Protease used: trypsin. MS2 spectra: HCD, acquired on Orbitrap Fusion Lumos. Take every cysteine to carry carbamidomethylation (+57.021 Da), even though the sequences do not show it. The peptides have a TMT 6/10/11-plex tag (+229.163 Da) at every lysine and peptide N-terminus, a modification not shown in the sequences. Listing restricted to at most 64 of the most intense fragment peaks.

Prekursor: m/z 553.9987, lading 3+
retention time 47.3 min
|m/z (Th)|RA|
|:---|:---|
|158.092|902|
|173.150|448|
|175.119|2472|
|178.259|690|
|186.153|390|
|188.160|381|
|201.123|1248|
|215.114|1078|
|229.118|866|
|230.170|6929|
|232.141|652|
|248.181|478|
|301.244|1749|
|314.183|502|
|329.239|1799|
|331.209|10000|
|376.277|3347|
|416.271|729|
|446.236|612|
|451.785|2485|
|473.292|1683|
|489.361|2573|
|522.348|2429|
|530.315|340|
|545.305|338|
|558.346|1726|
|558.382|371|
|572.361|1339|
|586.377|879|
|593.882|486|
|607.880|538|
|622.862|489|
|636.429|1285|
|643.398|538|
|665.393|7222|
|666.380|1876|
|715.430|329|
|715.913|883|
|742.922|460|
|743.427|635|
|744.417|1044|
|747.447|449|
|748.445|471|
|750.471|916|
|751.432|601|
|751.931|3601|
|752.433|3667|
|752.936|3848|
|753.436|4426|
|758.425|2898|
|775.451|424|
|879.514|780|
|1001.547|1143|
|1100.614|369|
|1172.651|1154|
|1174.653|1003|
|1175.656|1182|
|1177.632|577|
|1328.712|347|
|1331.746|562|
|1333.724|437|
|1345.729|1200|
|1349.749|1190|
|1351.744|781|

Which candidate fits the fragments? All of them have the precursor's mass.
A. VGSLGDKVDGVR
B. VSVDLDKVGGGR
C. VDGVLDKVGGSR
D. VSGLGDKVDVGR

D, that is, VSGLGDKVDVGR. b and y ions matched in the spectrum: 16 for A, 8 for B, 5 for C and 18 for D.

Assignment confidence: secure
Peak assignments:
mz,ion
331.209,y3
665.393,b9^2
230.170,intact tag
758.425,b6
451.785,y6^2
175.119,y1
666.380,y11^2
329.239,b1
301.244,a1
558.346,b7^2
473.292,b3
572.361,int DKV
215.114,y2-17
158.092,y1-17
586.377,b4
416.271,b2
232.141,y2
446.236,y4
1331.746,y11
607.880,b8^2
643.398,b5
314.183,y3-17
622.862,y10^2
558.382,a4
530.315,int GDK
545.305,y5